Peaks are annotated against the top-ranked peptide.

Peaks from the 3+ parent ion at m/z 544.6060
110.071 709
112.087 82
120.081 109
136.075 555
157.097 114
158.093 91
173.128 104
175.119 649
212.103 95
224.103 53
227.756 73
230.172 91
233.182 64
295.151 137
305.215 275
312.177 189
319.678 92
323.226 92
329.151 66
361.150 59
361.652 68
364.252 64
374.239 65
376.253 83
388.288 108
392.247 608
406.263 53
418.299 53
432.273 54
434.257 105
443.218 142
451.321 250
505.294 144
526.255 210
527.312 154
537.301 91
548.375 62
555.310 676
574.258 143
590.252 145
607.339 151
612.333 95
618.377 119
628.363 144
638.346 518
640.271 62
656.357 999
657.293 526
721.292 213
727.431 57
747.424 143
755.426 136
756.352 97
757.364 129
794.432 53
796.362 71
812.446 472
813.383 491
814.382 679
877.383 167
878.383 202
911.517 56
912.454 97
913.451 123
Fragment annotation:
* 175.119 = y1
* 312.177 = y2
* 443.218 = y3
* 574.258 = y4
* 721.292 = y5
* 361.150 = y5^2+
* 877.383 = y7
* 392.247 = b1
* 555.310 = b2
* 656.357 = b3
* 755.426 = b4
* 812.446 = b5
* 911.517 = b6
* 158.093 = y1-17
* 295.151 = y2-17
* 657.293 = y5-64
* 329.151 = y5-64^2+
* 813.383 = y7-64
* 912.454 = y8-64
* 537.301 = b2-18
* 638.346 = b3-18
* 794.432 = b5-18
* 364.252 = a1
* 527.312 = a2
* 628.363 = a3
* 727.431 = a4
* 157.097 = VG internal
* 110.071 = immonium H
* 112.087 = immonium R-17
* 136.075 = immonium Y
* 305.215 = intact tag
Assignment: (+304.21)-SYTVGVM(+15.99)MMHR (confidence 55%); or (+304.21)-SYTVGVMM(+15.99)MHR (confidence 40%)
From protein: Serpin H1 (SERPINH1, P50454)
Protein's organism: Homo sapiens

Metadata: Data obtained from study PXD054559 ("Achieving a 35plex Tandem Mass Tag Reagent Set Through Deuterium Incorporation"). Species of origin: Homo sapiens. Recorded for this sample: material: cells. The protein sample was treated with trypsin for digestion. The fragmentation method was HCD.